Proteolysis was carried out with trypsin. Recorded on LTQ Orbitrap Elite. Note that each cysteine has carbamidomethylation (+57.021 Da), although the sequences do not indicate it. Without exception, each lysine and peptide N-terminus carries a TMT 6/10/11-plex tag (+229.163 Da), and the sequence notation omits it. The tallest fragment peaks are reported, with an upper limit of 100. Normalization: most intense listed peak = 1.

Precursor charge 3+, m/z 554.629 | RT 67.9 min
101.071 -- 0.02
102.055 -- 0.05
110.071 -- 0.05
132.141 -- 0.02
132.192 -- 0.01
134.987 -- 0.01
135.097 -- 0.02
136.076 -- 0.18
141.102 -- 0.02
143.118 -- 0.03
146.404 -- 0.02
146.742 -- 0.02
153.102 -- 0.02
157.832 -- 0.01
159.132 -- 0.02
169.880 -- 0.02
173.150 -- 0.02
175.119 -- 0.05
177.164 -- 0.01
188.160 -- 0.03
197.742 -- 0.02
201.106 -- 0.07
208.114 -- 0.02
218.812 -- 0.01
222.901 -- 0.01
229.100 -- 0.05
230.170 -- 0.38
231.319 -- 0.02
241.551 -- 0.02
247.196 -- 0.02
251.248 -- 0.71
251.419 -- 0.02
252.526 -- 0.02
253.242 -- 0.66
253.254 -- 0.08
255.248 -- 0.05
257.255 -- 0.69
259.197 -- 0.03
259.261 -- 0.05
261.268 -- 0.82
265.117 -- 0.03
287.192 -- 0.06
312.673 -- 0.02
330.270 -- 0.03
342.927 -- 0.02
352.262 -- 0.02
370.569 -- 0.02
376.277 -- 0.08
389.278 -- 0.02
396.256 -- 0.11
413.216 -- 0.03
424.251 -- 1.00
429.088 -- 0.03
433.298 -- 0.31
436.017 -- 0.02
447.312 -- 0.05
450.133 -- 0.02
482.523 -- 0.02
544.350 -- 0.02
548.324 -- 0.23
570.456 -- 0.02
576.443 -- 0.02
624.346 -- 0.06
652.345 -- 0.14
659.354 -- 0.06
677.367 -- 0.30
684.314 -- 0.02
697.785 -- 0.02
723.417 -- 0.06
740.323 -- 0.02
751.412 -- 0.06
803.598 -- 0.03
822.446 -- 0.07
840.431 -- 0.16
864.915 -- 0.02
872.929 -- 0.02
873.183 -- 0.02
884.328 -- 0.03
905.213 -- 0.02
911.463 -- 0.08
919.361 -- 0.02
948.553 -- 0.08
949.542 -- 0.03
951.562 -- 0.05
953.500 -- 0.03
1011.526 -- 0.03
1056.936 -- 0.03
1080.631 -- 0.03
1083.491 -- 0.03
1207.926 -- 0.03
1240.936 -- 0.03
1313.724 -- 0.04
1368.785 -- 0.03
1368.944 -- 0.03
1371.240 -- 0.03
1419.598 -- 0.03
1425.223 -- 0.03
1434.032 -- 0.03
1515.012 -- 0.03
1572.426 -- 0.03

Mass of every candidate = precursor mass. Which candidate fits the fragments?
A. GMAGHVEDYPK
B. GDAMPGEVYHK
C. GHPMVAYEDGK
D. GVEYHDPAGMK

Chosen: C (GHPMVAYEDGK). Ion types: b and y; matched: 4 for A, 2 for B, 11 for C and 2 for D.

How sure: 0.99
Peak identities: Imm-E 102.06; Imm-H 110.07; Imm-Y 136.08; whole tag 230.17; a1+ 259.20; b1+ 287.19; y1+ 376.28; a2+ 396.26; b2+ 424.25; y2+ 433.30; y3+ 548.32; a4+ 624.35; b4+ 652.35; y4-H2O+ 659.35; y4+ 677.37; a5+ 723.42; b5+ 751.41; b6+ 822.45; y5+ 840.43; y6+ 911.46